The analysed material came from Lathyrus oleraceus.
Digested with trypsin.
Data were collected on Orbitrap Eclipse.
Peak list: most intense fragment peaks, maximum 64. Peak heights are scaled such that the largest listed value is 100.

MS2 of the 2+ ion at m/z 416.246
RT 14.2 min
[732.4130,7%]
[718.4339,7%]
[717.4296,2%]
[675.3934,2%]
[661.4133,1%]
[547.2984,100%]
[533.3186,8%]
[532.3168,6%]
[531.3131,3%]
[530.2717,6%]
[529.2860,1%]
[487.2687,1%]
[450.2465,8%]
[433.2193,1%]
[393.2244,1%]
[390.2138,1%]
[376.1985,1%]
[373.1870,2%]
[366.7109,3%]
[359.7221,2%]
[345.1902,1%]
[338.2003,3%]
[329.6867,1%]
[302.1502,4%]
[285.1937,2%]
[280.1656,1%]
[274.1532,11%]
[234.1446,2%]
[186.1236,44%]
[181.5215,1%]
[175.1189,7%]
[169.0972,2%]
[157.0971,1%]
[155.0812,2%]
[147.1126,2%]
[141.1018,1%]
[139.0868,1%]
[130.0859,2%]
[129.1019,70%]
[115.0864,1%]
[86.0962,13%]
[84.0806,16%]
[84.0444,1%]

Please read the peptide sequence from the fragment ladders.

Since the precursor at m/z 416.246 has charge 2+, its neutral mass is 830.477 Da.

y series, C-terminal end first, starting from the mass of water plus a proton (19.018):
y1 175.1189: +156.1011 = R
y3 393.2244: +218.1055 = possibly A + F
y4 450.2465: +57.0221 = G
y5 547.2984: +97.0519 = P
y6 675.3934: +128.0950 = K
y7 732.4130: +57.0196 = G
Last y ion to MH+: 99.07 = V

With a proton (1.007) as the starting point, the b ladder from the N-terminus reads:
b 157.0971: +156.0898 = possibly R, or G + V
b 285.1937: +128.0966 = K

Reading, N- to C-terminus: VGKPG<gap 218.1055>R (unresolved stretches are given as masses).

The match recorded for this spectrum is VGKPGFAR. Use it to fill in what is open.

FA accounts for the 218.1055 gap (calc. 218.106).
The whole peptide comes to 830.476 Da, against 830.477 measured.

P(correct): 0.99
Peaks accounted for: 175.1189 = y1 +R | 393.2244 = y3 +FA | 450.2465 = y4 +G | 547.2984 = y5 +P | 274.1532 = y5²⁺ | 675.3934 = y6 +K | 338.2003 = y6²⁺ | 732.4130 = y7 +G | 366.7109 = y7²⁺ | 157.0971 = b2 +VG | 285.1937 = b3 +K | 376.1985 = y3-NH3 | 433.2193 = y4-NH3 | 530.2717 = y5-NH3 | 329.6867 = y6-NH3²⁺ | 139.0868 = b2-H2O | 129.1019 = a2 | 155.0812 = internal PG | 186.1236 = internal GK | 302.1502 = internal PGF | 373.1870 = internal PGFA | 84.0806 = K-NH3 immonium